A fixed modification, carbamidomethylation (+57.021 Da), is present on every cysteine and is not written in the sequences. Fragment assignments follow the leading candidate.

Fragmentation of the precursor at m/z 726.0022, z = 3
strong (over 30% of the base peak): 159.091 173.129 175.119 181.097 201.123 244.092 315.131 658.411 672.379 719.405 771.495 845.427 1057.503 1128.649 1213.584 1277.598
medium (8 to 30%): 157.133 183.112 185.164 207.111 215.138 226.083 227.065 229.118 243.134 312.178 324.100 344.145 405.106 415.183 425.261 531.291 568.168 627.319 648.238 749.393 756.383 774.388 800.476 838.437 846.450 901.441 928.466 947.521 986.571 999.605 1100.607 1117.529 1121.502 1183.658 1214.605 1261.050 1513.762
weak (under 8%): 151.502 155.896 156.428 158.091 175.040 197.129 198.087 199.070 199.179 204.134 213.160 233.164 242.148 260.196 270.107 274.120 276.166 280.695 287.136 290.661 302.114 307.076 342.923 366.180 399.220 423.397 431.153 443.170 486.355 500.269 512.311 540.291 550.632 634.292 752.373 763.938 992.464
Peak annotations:
175.119 → y1 +R
312.178 → y2 +H
425.261 → y3 +L
540.291 → y4 +D
627.319 → y5 +S
774.388 → y6 +F
845.427 → y7 +A
992.464 → y8 +M(ox)
1121.502 → y9 +E
1277.598 → y11 +GV
244.092 → b2 +DQ
315.131 → b3 +A
158.091 → y1-NH3
756.383 → y6-H2O
928.466 → y8-CH4SO
1057.503 → y9-CH4SO
226.083 → b2-H2O
227.065 → b2-NH3
287.136 → a3
344.145 → internal IDD
366.180 → internal DLH
415.183 → internal AIDD
Suggested sequence: DQAIDDLQGVEM(ox)AFSDLHR (prob. 0.99)
Precursor mass error: -2.5 ppm | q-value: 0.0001 | Protein match: Transforming acidic coiled-coil-containing protein 1 (MEDL_64226, A0A8S3V5Q7) | Residues: 470-488 | Order not fixed by the main ion series: D1-Q2, I4-Q8, G9-V10

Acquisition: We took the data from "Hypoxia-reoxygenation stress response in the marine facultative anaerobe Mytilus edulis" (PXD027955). Organism of origin: Mytilus edulis. Enzyme used for proteolysis: trypsin. Which instrument? Q Exactive.